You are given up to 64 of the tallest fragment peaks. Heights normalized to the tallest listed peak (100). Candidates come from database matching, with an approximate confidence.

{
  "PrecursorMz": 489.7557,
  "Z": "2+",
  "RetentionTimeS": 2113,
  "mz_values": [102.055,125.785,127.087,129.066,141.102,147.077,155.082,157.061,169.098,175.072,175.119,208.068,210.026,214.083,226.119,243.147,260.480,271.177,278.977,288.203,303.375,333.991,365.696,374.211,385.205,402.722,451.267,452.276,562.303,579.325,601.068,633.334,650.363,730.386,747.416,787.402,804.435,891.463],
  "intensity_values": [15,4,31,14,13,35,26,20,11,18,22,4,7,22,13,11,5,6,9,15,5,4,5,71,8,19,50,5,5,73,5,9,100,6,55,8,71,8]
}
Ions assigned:
650.363  y(5)
579.325  y(4)
374.211  y(6)^2
804.435  y(7)
747.416  y(6)
451.267  y(3)
147.077  a(2)
127.087  GP-28 internal
155.082  GP internal
214.083  b(3)-18
175.119  y(1)
157.061  b(2)-18
402.722  y(7)^2
175.072  b(2)
288.203  y(2)
226.119  GPA internal
141.102  PA-28 internal
169.098  PA internal
633.334  y(5)-17
891.463  y(8)
787.402  y(7)-17
730.386  y(6)-17
271.177  y(2)-17
562.303  y(4)-17
365.696  y(6)-17^2
Possible identities:
1) SSGPAQYLR (prob. 0.99)
Chemical formula: C42H67N13O14
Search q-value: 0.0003

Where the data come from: Protein digestion was performed with trypsin. Acquired on Q Exactive with HCD.